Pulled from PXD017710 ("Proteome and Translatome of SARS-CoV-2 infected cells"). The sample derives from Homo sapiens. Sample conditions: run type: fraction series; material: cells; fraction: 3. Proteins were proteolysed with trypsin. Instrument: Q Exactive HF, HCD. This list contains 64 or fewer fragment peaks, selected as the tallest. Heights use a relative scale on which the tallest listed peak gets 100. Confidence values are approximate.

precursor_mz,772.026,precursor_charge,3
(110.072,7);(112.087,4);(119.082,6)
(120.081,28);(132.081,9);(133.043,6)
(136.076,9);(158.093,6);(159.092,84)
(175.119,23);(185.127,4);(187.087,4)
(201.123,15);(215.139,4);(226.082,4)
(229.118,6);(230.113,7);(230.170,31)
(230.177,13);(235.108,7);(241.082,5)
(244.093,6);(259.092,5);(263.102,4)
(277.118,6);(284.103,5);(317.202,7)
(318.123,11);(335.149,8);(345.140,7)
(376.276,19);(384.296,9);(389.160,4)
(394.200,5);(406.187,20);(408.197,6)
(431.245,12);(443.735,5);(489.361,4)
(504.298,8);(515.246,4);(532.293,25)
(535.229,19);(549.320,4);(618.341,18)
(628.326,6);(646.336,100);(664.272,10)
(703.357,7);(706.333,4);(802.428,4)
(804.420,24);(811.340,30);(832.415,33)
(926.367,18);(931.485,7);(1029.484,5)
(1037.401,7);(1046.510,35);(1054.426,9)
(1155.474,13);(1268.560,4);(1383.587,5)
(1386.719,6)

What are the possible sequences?
(+229.16)-SNTNWVDITQDFEEAC(+57.02)R (secure)

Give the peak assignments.
175.119	y1 +R
335.149	y2 +C(+57.02)
406.187	y3 +A
535.229	y4 +E
664.272	y5 +E
811.340	y6 +F
926.367	y7 +D
1054.426	y8 +Q
1155.474	y9 +T
1268.560	y10 +I
1383.587	y11 +D
317.202	b1 +(+229.16)-S
431.245	b2 +N
532.293	b3 +T
646.336	b4 +N
832.415	b5 +W
931.485	b6 +V
1046.510	b7 +D
158.093	y1-NH3
318.123	y2-NH3
389.160	y3-NH3
1037.401	y8-NH3
628.326	b4-H2O
1029.484	b7-NH3
504.298	a3
618.341	a4
804.420	a5
201.123	int. DI-CO
215.139	int. IT
229.118	int. DI
230.113	int. TQ
235.108	int. DF-CO
241.082	int. EE-H2O
244.093	int. QD
259.092	int. EE
263.102	int. DF
277.118	int. FE
345.140	int. TQD
112.087	Imm-R-NH3
120.081	Imm-F
133.043	Imm-C(cam)
159.092	Imm-W
230.170	cleaved tag

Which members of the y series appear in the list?
y1, y2, y3, y4, y5, y6, y7, y8, y9, y10 and y11.